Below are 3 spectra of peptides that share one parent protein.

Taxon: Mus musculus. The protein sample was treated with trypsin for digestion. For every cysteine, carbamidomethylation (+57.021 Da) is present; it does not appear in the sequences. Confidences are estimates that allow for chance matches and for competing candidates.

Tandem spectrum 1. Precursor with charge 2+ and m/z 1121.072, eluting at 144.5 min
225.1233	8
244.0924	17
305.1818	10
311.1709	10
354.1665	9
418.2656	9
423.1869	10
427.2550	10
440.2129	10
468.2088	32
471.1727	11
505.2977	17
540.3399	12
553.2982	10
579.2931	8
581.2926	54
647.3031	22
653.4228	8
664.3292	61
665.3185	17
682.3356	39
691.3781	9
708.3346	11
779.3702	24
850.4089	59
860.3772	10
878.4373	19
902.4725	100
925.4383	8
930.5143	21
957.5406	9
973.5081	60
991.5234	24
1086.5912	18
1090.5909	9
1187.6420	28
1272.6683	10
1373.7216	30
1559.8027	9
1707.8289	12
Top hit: (-17.03)-QIENLTWWTLAPNWSLGTK
Posterior probability: 0.99
Annotation:
225.1233	8	b2
244.0924	17	internal EN
305.1818	10	y3
311.1709	10	?
354.1665	9	b3
418.2656	9	y4
423.1869	10	?
427.2550	10	?
440.2129	10	a4
468.2088	32	b4
471.1727	11	?
505.2977	17	y5
540.3399	12	?
553.2982	10	a5
579.2931	8	?
581.2926	54	b5
647.3031	22	?
653.4228	8	?
664.3292	61	b6-H2O
665.3185	17	b6-NH3
682.3356	39	b6
691.3781	9	y6
708.3346	11	?
779.3702	24	?
850.4089	59	b7-H2O
860.3772	10	?
878.4373	19	?
902.4725	100	y8
925.4383	8	?
930.5143	21	?
957.5406	9	?
973.5081	60	y9
991.5234	24	?
1086.5912	18	y10
1090.5909	9	?
1187.6420	28	y11
1272.6683	10	?
1373.7216	30	y12
1559.8027	9	y13
1707.8289	12	?

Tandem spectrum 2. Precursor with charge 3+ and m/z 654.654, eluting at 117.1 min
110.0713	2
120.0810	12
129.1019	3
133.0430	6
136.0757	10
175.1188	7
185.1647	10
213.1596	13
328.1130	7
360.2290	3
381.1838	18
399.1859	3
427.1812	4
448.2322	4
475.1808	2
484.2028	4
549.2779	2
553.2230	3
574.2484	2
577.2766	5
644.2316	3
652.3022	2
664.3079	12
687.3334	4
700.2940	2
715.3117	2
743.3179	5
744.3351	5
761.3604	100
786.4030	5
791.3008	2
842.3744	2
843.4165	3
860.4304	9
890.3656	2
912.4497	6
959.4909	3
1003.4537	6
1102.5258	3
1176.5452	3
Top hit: VLFPDDVGCVVPSECLR
Posterior probability: 0.99
Annotation:
110.0713	2	?
120.0810	12	immonium F
129.1019	3	?
133.0430	6	immonium C(cam)
136.0757	10	?
175.1188	7	y1
185.1647	10	a2
213.1596	13	b2
328.1130	7	internal PDD
360.2290	3	b3
381.1838	18	y6++
399.1859	3	?
427.1812	4	internal PDDV
448.2322	4	y3
475.1808	2	internal FPDD
484.2028	4	internal PDDVG
549.2779	2	?
553.2230	3	?
574.2484	2	?
577.2766	5	y4
644.2316	3	internal PDDVGC
652.3022	2	?
664.3079	12	y5
687.3334	4	b6
700.2940	2	?
715.3117	2	?
743.3179	5	?
744.3351	5	y6-NH3
761.3604	100	y6
786.4030	5	b7
791.3008	2	?
842.3744	2	?
843.4165	3	b8
860.4304	9	y7
890.3656	2	?
912.4497	6	?
959.4909	3	y8
1003.4537	6	b9
1102.5258	3	b10
1176.5452	3	y10

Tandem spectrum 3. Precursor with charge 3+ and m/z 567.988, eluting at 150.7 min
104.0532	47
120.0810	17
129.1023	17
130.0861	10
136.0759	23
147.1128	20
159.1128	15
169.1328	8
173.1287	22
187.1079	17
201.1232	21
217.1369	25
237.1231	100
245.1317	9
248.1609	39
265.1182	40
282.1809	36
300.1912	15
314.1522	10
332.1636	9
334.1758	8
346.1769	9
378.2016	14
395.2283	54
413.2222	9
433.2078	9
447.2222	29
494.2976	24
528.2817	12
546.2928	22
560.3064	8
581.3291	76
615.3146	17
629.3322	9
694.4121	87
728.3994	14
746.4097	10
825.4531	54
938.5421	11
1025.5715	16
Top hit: TYLSVLSLMLSVFTK
Posterior probability: 0.99
Annotation:
104.0532	47	immonium M
120.0810	17	immonium F
129.1023	17	y1-H2O
130.0861	10	y1-NH3
136.0759	23	immonium Y
147.1128	20	y1
159.1128	15	internal SV-CO
169.1328	8	?
173.1287	22	internal LS-CO
187.1079	17	internal SV
201.1232	21	internal LS
217.1369	25	internal LM-CO
237.1231	100	a2
245.1317	9	internal LM
248.1609	39	y2
265.1182	40	b2
282.1809	36	internal LSV-H2O
300.1912	15	internal LSV
314.1522	10	internal SLM-H2O
332.1636	9	internal SLM
334.1758	8	internal SVF
346.1769	9	?
378.2016	14	b3
395.2283	54	y3
413.2222	9	?
433.2078	9	?
447.2222	29	b4-H2O
494.2976	24	y4
528.2817	12	?
546.2928	22	b5-H2O
560.3064	8	?
581.3291	76	y5
615.3146	17	?
629.3322	9	?
694.4121	87	y6
728.3994	14	?
746.4097	10	b7-H2O
825.4531	54	y7
938.5421	11	y8
1025.5715	16	y9

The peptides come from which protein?
Sodium/mannose cotransporter SLC5A10 (Slc5a10, Q5SWY8).

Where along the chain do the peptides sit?
TYLSVLSLMLSVFTK (135-149), VLFPDDVGCVVPSECLR (324-340), QIENLTWWTLAPNWSLGTK (542-560).

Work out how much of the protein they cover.
51 of the 596 residues, or 9%.